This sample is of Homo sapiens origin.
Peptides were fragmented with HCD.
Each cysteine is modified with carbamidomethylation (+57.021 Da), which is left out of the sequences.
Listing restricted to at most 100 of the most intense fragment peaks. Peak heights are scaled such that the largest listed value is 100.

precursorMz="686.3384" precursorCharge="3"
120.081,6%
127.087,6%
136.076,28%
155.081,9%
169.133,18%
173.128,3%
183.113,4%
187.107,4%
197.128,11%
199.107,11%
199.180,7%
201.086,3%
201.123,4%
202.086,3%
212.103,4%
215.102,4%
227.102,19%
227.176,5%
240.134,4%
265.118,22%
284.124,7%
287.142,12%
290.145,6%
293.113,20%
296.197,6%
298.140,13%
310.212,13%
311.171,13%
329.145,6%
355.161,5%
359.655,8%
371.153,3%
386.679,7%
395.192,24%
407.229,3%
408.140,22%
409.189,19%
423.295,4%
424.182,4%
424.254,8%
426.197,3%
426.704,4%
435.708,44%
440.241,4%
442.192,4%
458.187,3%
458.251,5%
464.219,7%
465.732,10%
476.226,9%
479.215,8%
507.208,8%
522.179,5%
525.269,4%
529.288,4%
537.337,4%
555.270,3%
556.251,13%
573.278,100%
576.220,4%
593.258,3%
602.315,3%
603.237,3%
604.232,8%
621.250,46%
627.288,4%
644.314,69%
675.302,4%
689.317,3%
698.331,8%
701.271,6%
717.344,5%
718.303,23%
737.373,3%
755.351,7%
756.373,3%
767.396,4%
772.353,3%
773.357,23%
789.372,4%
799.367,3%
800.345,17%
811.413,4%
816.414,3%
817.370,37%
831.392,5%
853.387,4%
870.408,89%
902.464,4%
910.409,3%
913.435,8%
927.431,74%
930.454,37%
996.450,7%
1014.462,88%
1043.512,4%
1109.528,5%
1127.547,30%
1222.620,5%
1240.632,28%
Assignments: 290.145 = y2 | 476.226 = y3 | 573.278 = y4 | 287.142 = y4²⁺ | 644.314 = y5 | 773.357 = y6 | 870.408 = y7 | 435.708 = y7²⁺ | 927.431 = y8 | 464.219 = y8²⁺ | 1014.462 = y9 | 1127.547 = y10 | 1240.632 = y11 | 293.113 = b2 | 408.140 = b3 | 507.208 = b4 | 621.250 = b5 | 718.303 = b6 | 817.370 = b7 | 930.454 = b8 | 555.270 = y4-H2O | 556.251 = y4-NH3 | 627.288 = y5-NH3 | 755.351 = y6-H2O | 853.387 = y7-NH3 | 426.704 = y7-H2O²⁺ | 910.409 = y8-NH3 | 996.450 = y9-H2O | 1109.528 = y10-H2O | 1222.620 = y11-H2O | 603.237 = b5-H2O | 701.271 = b6-NH3 | 799.367 = b7-H2O | 800.345 = b7-NH3 | 913.435 = b8-NH3 | 265.118 = a2 | 479.215 = a4 | 593.258 = a5 | 789.372 = a7 | 902.464 = a8 | 127.087 = GP-CO internal | 155.081 = GP internal | 169.133 = PV-CO internal | 173.128 = LS-CO internal | 183.113 = LS-H2O internal | 187.107 = DV-CO internal | 197.128 = PV internal | 199.107 = PE-CO internal | 199.180 = LL-CO internal | 201.086 = EA internal | 201.123 = LS internal | 212.103 = NP internal | 215.102 = DV internal | 227.102 = PE internal | 227.176 = LL internal | 284.124 = GPE internal | 298.140 = PEA internal | 310.212 = PVL internal | 311.171 = VNP internal | 329.145 = DVN internal | 355.161 = GPEA internal | 371.153 = SGPE internal | 395.192 = PEAP internal | 423.295 = PVLL internal | 424.254 = NPVL internal | 426.197 = DVNP internal | 440.241 = PWR internal | 458.187 = EDVN internal | 737.373 = PEAPWR internal | 136.076 = imm Y
Top candidate: YEDVNPVLLSGPEAPWRD - 0.99
PTMs: none | Precursor error: +1.6 ppm | Bond coverage: 15 of 17 | Taxon: Homo sapiens | Residues whose order the peaks leave open: Y1-E2, R17-D18